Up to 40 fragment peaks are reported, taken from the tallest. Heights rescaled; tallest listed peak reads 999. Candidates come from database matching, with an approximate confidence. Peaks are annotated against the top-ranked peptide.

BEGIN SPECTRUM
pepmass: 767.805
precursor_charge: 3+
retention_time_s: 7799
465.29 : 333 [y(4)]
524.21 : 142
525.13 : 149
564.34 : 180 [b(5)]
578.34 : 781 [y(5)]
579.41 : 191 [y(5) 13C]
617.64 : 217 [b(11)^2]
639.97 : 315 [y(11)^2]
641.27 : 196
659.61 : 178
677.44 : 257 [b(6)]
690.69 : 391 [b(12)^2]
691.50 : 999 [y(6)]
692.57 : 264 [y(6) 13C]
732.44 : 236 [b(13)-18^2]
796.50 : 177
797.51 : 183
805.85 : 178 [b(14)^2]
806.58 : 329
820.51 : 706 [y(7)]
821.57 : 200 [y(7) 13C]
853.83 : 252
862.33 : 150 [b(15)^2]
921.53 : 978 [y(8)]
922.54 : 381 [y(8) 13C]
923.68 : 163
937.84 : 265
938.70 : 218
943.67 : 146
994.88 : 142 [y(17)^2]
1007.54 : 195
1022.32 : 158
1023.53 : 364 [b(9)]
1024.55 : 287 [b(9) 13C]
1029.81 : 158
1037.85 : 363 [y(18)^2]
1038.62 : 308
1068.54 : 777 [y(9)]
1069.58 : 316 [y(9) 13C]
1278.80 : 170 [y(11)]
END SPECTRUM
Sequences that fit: {"LISIHIK[+4.0251]VDPLFTELLNGIR[+6.0201]": "99%"}
Mods: a SILAC label on K7 and a heavy SILAC label on R20; Monoisotopic mass: 2300.3865 Da; Protein's organism: Homo sapiens; Neutral mass: 2300.393 Da

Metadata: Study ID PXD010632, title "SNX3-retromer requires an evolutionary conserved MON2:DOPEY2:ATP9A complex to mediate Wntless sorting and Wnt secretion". Species: Homo sapiens. Experimental condition: strain: RPE-1; material: cell lysate; extract: GFP nanotrap immunoprecipitation; silac channels: GFP (light), GFP-SNX3 (medium), GFP-SNX12 (heavy). The digest was prepared with trypsin. Fragment spectra were generated by CID and measured on LTQ Orbitrap Velos. Fragment m/z values are accurate only to about 0.5.